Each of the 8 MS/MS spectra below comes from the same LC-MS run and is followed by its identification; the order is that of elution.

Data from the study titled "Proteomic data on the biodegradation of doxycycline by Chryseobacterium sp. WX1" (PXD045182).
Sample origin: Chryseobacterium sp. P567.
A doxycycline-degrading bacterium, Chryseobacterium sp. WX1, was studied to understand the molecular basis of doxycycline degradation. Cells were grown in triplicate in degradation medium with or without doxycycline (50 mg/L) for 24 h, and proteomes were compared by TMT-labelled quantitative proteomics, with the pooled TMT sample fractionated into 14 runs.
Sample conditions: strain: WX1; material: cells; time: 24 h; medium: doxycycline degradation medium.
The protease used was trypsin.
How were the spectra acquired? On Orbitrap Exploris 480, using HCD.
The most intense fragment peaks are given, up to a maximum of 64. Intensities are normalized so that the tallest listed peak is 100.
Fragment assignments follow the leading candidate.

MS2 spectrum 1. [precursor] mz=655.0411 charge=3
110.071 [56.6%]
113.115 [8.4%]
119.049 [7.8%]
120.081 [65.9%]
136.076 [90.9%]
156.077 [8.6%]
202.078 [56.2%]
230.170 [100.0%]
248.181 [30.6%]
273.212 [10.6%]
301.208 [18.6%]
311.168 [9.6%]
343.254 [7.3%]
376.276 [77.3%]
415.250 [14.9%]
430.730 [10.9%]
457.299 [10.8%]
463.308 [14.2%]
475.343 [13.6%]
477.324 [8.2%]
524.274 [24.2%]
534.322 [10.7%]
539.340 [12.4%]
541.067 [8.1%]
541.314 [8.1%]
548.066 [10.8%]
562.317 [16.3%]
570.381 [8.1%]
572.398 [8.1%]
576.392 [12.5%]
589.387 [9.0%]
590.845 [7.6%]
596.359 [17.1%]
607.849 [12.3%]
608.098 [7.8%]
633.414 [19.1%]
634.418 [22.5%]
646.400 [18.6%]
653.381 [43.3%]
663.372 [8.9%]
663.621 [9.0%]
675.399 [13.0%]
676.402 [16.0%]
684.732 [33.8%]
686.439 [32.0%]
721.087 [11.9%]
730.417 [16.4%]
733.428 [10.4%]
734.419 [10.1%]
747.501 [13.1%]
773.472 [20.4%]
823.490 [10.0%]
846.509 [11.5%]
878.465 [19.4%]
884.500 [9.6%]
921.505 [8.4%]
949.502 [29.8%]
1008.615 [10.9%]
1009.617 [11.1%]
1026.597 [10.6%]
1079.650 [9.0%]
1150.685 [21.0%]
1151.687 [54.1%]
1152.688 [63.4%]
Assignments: 136.076 is Y immonium; 230.170 is cleaved tag; 376.276 is y1; 475.343 is y2; 524.274 is b2; 534.322 is y8-H2O++; 589.387 is y3; 686.439 is y4; 773.472 is y5; 878.465 is b6; 884.500 is y6-NH3; 921.505 is a7; 949.502 is b7
Interpretation: [TMT6plex]-MYPLSGAIQSPNVK[TMT6plex]
Estimated probability: 99%
Alternatives: none

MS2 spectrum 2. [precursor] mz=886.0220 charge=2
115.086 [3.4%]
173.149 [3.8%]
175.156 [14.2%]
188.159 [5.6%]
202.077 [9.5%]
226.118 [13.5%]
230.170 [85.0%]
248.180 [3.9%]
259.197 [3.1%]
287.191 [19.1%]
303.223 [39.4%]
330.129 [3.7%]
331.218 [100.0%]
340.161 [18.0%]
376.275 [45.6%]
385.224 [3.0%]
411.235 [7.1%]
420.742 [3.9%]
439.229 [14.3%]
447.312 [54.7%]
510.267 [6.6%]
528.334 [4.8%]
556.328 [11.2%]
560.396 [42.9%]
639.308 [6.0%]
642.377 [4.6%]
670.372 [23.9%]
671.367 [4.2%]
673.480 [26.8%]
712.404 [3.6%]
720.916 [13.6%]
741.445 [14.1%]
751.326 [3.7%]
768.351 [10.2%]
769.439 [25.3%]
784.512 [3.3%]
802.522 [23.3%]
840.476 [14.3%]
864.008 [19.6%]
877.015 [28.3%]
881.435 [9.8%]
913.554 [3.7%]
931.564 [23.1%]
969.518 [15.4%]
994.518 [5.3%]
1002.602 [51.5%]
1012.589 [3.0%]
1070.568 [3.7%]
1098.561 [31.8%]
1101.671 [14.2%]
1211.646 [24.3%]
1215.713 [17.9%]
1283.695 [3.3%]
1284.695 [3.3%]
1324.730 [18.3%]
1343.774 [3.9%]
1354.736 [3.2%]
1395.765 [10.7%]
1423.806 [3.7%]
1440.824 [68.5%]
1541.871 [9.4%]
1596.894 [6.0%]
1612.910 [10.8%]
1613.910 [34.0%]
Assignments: 226.118 is int. PQ; 230.170 is cleaved tag; 303.223 is a1; 330.129 is int. AEE; 331.218 is b1; 340.161 is int. PQN; 376.275 is y1; 439.229 is int. PQNV; 447.312 is y2; 510.267 is int. PQNVA; 528.334 is a3; 556.328 is b3; 560.396 is y3; 639.308 is int. PQNVAE; 642.377 is a4; 670.372 is b4; 673.480 is y4; 712.404 is y11-NH3++; 720.916 is y11++; 741.445 is a5; 769.439 is b5; 784.512 is y5-H2O; 802.522 is y5; 840.476 is b6; 877.015 is p-H2O++; 913.554 is y6-H2O; 931.564 is y6; 969.518 is b7; 1002.602 is y7; 1070.568 is a8; 1098.561 is b8; 1101.671 is y8; 1211.646 is b9; 1215.713 is y9; 1324.730 is b10; 1343.774 is y10; 1395.765 is b11; 1423.806 is y11-NH3; 1440.824 is y11
Interpretation: [TMT6plex]-TPQNVAEEIIAK[TMT6plex]
Estimated probability: 99%
Alternatives: none

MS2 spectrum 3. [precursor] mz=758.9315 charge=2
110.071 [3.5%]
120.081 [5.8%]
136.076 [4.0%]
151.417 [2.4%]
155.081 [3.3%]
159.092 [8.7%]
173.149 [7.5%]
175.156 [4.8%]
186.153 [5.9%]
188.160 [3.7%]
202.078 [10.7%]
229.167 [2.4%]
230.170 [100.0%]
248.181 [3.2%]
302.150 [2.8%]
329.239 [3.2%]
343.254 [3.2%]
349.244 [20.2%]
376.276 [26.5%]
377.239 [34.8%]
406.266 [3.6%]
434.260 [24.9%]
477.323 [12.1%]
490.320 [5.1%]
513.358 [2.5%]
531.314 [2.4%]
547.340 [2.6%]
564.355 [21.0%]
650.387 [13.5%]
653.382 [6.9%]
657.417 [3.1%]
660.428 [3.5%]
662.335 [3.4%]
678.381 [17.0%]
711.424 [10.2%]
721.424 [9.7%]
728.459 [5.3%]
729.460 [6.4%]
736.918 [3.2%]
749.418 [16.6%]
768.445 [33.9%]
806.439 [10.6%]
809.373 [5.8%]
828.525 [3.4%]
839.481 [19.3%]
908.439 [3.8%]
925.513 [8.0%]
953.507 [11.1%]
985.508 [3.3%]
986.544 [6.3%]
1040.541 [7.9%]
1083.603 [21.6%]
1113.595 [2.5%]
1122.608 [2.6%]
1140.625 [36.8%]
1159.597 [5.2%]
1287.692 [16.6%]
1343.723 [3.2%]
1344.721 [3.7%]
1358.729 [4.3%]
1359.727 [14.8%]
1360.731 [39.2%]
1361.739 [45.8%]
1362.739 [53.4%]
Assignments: 120.081 is F immonium; 155.081 is int. GP; 230.170 is cleaved tag; 302.150 is int. GPF; 349.244 is a1; 376.276 is y1; 377.239 is b1; 406.266 is a2; 434.260 is b2; 477.323 is y2; 531.314 is b3; 564.355 is y3; 650.387 is a4; 678.381 is b4; 711.424 is y4; 721.424 is a5; 749.418 is b5; 768.445 is y5; 806.439 is b6; 839.481 is y6; 925.513 is a7; 953.507 is b7; 986.544 is y7; 1040.541 is b8; 1083.603 is y8; 1122.608 is y9-H2O; 1140.625 is y9
Interpretation: [TMT6plex]-FGPFAGFSTK[TMT6plex]
Estimated probability: 99%
Alternatives: none

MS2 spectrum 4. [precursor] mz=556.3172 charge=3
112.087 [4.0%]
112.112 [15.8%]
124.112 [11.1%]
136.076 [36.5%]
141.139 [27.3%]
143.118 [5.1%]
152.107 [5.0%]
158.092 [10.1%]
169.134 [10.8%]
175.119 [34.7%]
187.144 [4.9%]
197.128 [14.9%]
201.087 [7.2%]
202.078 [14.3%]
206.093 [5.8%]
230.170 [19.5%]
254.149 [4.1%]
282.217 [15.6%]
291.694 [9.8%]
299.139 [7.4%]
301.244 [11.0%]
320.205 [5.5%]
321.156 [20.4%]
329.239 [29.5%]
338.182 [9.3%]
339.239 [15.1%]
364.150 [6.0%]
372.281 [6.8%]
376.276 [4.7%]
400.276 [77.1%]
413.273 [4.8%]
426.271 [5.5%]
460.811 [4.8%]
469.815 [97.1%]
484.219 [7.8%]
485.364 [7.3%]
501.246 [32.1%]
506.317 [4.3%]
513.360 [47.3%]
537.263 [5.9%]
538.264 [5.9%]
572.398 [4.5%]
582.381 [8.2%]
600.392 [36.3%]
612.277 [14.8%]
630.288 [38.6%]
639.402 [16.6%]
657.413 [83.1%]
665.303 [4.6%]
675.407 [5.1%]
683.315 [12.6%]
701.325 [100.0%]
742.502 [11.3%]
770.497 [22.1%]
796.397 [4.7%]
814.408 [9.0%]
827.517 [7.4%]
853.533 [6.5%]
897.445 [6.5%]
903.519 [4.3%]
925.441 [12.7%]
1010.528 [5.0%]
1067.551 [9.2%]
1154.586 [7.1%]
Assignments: 112.087 is R-NH3 immonium; 136.076 is Y immonium; 158.092 is y1-NH3; 169.134 is int. LT[Dehydrated]-CO; 175.119 is y1; 197.128 is int. LT[Dehydrated]; 201.087 is int. AE; 230.170 is cleaved tag; 254.149 is int. GLT[Dehydrated]; 301.244 is a1; 321.156 is y2-NH3; 329.239 is b1; 338.182 is y2; 364.150 is int. AEY; 372.281 is a2; 400.276 is b2; 484.219 is y3-NH3; 485.364 is a3; 501.246 is y3; 513.360 is b3; 572.398 is a4; 582.381 is b4-H2O; 600.392 is b4; 612.277 is y4-H2O; 630.288 is y4; 639.402 is b5-H2O; 657.413 is b5; 683.315 is y5-H2O; 701.325 is y5; 742.502 is a6; 770.497 is b6; 796.397 is y6-H2O; 814.408 is y6; 853.533 is b7; 897.445 is y7; 1010.528 is y8; 1067.551 is y9; 1154.586 is y10
Interpretation: [TMT6plex]-VALSGLT[Dehydrated]LAEYYR
Estimated probability: 85%
Alternatives: none

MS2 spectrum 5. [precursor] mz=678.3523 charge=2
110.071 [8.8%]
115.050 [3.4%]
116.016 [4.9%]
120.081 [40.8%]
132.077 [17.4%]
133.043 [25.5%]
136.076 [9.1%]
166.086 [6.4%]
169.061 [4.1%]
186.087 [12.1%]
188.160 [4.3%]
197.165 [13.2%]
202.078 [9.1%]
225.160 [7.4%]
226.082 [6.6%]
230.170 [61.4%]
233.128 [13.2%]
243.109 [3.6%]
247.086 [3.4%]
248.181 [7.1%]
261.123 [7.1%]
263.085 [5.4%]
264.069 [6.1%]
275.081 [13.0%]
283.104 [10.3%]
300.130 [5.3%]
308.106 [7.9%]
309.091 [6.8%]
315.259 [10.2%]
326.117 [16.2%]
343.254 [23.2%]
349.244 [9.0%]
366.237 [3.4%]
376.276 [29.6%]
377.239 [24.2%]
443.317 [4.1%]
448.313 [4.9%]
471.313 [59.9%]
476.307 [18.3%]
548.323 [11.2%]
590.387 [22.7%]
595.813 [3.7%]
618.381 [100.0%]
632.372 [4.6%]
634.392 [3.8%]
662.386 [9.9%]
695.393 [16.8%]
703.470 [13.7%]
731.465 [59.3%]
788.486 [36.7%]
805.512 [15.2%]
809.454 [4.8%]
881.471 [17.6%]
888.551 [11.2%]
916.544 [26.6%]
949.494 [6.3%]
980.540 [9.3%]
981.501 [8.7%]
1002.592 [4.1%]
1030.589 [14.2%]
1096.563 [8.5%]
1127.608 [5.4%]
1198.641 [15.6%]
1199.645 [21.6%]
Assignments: 120.081 is F immonium; 133.043 is C(cam) immonium; 166.086 is y1; 186.087 is int. GQ; 230.170 is cleaved tag; 243.109 is int. QN; 247.086 is int. NC[Carbamidomethyl]-CO; 275.081 is int. NC[Carbamidomethyl]; 300.130 is int. GQN; 308.106 is y2-H2O; 315.259 is a1; 326.117 is y2; 343.254 is b1; 443.317 is a2; 471.313 is b2; 590.387 is a3; 618.381 is b3; 703.470 is a4; 731.465 is b4; 788.486 is b5; 888.551 is a6; 916.544 is b6; 1002.592 is a7; 1030.589 is b7
Interpretation: [TMT6plex]-IQFLGQNC[Carbamidomethyl]F
Estimated probability: 99%
Alternatives: none

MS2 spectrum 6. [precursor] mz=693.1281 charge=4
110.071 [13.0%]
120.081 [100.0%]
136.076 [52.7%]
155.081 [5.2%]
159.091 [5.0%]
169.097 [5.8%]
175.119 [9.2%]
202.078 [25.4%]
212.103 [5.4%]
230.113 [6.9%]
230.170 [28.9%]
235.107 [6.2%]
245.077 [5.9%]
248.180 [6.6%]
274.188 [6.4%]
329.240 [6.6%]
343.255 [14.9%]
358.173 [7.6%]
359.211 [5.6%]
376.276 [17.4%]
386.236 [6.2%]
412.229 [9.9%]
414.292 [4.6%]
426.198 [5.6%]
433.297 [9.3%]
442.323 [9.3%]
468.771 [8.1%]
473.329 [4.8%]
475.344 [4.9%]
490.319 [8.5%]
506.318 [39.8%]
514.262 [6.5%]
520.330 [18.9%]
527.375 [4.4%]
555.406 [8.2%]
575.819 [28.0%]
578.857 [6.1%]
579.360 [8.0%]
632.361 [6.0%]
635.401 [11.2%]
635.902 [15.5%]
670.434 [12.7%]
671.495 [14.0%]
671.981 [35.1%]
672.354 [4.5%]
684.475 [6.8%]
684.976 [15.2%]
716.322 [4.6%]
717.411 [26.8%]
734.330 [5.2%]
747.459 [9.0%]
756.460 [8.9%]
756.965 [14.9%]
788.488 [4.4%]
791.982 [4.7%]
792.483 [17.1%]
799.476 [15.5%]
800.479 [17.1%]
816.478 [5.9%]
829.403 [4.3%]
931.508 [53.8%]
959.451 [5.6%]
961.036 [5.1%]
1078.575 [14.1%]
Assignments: 110.071 is H immonium; 230.170 is cleaved tag; 343.255 is b1; 376.276 is y1; 412.229 is b5++; 433.297 is y2; 442.323 is b2; 468.771 is b6++; 520.330 is y3; 575.819 is b8++; 632.361 is b9++; 747.459 is y5
Interpretation: [TMT6plex]-IVHDELVDLMGGSQEGINLSGK[TMT6plex]
Estimated probability: 90%
Alternatives: none

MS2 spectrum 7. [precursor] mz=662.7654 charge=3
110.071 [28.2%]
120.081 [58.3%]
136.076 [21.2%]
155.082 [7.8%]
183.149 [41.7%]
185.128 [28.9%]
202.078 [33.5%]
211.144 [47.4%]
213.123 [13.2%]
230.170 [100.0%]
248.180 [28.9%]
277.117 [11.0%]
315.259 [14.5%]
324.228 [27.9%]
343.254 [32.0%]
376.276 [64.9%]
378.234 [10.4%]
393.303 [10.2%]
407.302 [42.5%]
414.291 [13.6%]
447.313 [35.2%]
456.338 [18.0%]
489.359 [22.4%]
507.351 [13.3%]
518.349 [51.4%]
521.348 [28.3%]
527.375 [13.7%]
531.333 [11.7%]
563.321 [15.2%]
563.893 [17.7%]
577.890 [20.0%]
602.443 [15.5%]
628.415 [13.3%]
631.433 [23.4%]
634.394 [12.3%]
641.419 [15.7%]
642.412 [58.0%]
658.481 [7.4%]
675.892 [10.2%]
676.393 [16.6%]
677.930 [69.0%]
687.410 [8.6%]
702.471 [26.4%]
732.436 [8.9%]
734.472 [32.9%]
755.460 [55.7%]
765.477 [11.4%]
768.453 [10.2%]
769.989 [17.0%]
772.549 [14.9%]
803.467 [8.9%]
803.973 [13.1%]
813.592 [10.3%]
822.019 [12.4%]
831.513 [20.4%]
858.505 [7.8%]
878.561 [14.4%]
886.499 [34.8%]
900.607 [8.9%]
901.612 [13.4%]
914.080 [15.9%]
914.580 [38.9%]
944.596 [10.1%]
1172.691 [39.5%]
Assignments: 185.128 is int. AI; 230.170 is cleaved tag; 315.259 is a1; 343.254 is b1; 376.276 is y1; 407.302 is b3++; 447.313 is y2; 456.338 is b2; 518.349 is y3; 521.348 is b5++; 577.890 is b6++; 631.433 is y4; 642.412 is b7++; 677.930 is b8++; 702.471 is y5; 734.472 is b9++; 765.477 is y10++; 769.989 is b10++; 813.592 is b3; 822.019 is y11++; 831.513 is y6; 944.596 is y7; 1172.691 is y9
Interpretation: [TMT6plex]-LLK[TMT6plex]PMLEAIAAK[TMT6plex] at M+1
Estimated probability: 99%
Alternatives: none

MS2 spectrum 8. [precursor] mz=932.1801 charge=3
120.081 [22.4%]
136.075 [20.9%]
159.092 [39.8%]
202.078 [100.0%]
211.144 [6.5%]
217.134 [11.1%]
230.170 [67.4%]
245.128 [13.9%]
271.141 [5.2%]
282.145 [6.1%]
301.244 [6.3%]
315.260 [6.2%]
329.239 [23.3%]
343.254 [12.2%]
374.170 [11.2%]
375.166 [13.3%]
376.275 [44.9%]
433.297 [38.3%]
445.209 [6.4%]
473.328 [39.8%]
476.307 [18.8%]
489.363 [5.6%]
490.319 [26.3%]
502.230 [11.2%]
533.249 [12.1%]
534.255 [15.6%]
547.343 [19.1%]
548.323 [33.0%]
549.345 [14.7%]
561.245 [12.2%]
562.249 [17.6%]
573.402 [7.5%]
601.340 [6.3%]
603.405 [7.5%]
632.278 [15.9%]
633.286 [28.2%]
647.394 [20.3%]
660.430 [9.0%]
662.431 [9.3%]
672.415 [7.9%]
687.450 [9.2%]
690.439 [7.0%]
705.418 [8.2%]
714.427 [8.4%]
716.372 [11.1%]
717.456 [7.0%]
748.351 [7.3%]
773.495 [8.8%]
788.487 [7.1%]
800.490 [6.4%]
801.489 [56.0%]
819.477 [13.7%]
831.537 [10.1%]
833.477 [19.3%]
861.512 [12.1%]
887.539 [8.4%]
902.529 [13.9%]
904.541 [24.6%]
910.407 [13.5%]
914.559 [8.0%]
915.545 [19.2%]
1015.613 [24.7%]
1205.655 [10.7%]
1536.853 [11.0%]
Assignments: 120.081 is F immonium; 230.170 is cleaved tag; 376.275 is y1; 433.297 is y2; 490.319 is y3; 603.405 is y4; 690.439 is y5; 788.487 is b5; 902.529 is b6; 1015.613 is b7
Interpretation: [TMT6plex]-GIQFINIPTTLLSMC[Carbamidomethyl]DASIGGK[TMT6plex]
Estimated probability: 85%
Alternatives: none